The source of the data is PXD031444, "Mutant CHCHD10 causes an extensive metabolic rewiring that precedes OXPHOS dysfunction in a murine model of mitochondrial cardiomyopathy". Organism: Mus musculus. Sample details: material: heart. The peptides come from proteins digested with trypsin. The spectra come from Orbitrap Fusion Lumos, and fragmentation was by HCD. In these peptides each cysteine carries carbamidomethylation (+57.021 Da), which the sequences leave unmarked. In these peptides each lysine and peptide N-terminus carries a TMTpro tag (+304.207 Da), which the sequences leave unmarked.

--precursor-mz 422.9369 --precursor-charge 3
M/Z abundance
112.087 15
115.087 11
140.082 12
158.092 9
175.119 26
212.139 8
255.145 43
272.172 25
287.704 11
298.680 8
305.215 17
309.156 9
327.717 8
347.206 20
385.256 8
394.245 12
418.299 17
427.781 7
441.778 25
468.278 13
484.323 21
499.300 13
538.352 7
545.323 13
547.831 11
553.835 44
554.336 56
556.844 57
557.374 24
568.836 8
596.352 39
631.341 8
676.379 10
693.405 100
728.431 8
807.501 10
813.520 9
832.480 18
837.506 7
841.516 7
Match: LRPPNIPR
Certainty: confident
Monoisotopic mass: 1265.7893 Da | Mass error: -0.3 ppm | Explained intensity: 57% | Backbone bonds with an ion: 7 of 7 | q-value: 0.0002 | From protein: Actin-binding LIM protein 1 (Ablim1, Q8K4G5) | Protein positions: 346-353 | Organism: Mus musculus | Measured neutral mass: 1265.789 Da | Order taken from the database: none
Assignments: 112.09 immonium R-NH3, 158.09 y1-NH3, 175.12 y1, 255.15 y2-NH3, 272.17 y2, 287.70 b2++, 298.68 y5++, 305.22 intact tag, 309.16 int PPN, 327.72 b3-NH3++, 347.21 y6++, 385.26 y3, 418.30 b1, 441.78 b5++, 499.30 y4, 557.37 b2-NH3, 596.35 y5, 676.38 y6-NH3, 693.41 y6, 832.48 y7-NH3